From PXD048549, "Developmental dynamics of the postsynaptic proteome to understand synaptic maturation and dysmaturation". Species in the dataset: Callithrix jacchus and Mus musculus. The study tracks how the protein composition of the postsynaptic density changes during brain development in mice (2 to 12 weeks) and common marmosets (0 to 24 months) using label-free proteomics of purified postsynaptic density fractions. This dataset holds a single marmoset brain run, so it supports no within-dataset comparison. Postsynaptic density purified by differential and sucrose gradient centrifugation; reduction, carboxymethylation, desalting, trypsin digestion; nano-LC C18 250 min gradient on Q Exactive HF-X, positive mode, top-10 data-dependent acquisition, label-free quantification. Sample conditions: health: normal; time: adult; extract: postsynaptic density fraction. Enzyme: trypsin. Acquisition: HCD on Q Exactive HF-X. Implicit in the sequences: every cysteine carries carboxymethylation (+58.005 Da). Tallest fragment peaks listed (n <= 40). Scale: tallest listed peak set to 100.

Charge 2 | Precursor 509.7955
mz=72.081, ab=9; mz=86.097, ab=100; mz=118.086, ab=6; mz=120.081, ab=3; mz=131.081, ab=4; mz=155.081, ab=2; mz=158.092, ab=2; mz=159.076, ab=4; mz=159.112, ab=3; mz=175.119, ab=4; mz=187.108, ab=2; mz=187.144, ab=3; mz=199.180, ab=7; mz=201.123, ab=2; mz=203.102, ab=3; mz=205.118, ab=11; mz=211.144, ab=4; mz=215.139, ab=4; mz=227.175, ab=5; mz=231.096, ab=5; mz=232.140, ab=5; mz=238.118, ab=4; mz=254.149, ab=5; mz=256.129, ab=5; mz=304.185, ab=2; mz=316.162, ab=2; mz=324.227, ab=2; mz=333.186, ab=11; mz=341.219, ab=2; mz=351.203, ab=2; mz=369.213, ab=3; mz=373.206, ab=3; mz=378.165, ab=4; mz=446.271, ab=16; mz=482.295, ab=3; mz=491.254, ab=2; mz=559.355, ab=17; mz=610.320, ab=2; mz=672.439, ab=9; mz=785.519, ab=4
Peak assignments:
- 118.086: y1 +V
- 205.118: y2 +S
- 231.096: b2 +TE
- 378.165: b3 +F
- 491.254: b4 +L
- 187.108: y2-H2O
- 203.102: a2
- 199.180: internal-LL-CO
- 201.123: internal-LS
- 211.144: internal-LP
- 227.175: internal-LL
- 324.227: internal-LPL
- 72.081: V immonium
- 86.097: L/I immonium
- 120.081: F immonium
Leading candidate: TEFLPLLSV
Confidence in the match: more likely than not, 65%
Other contenders: none of these (less likely, 35%)
Precursor neutral mass: 1017.576 Da